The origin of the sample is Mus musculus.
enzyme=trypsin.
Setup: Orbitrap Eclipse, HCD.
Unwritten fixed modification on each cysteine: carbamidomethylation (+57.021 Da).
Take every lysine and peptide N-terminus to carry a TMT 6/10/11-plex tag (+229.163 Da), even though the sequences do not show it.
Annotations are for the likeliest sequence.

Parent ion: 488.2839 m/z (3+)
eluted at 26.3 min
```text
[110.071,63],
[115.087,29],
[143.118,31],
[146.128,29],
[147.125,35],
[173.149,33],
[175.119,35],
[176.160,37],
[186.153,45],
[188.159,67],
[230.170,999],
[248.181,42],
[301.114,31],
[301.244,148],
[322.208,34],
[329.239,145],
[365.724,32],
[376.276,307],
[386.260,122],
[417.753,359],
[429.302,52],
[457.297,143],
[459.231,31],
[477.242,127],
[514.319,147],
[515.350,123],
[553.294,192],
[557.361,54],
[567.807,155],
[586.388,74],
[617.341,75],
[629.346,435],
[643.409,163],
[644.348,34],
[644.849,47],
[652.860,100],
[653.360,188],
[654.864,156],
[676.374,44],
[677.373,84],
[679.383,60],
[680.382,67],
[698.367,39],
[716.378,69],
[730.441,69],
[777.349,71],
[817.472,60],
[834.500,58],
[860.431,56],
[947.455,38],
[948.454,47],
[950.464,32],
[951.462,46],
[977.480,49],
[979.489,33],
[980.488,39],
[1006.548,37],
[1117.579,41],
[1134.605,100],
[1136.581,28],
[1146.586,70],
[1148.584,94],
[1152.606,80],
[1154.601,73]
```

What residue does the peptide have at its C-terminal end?
Lysine, written K.

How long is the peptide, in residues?
Length: 11 residues.

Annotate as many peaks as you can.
[(376.276, "y1 +K"), (834.500, "y6"), (417.753, "y6^2"), (1006.548, "y8 +GD"), (1134.605, "y10 +GA"), (567.807, "y10^2"), (329.239, "b1 +V"), (386.260, "b2 +G"), (457.297, "b3 +A"), (514.319, "b4 +G"), (629.346, "b5 +D"), (716.378, "b6 +S"), (860.431, "b8 +SG"), (515.350, "y2-NH3"), (586.388, "y3-NH3"), (643.409, "y4-NH3"), (322.208, "y4-NH3^2"), (730.441, "y5-NH3"), (365.724, "y5-NH3^2"), (817.472, "y6-NH3"), (1117.579, "y10-NH3"), (698.367, "b6-H2O"), (301.244, "a1"), (429.302, "a3"), (301.114, "internal GAGD"), (230.170, "tag ion")]

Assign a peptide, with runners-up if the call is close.
VGAGDSSGARK (99%)

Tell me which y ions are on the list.
y1, y6, y8 and y10.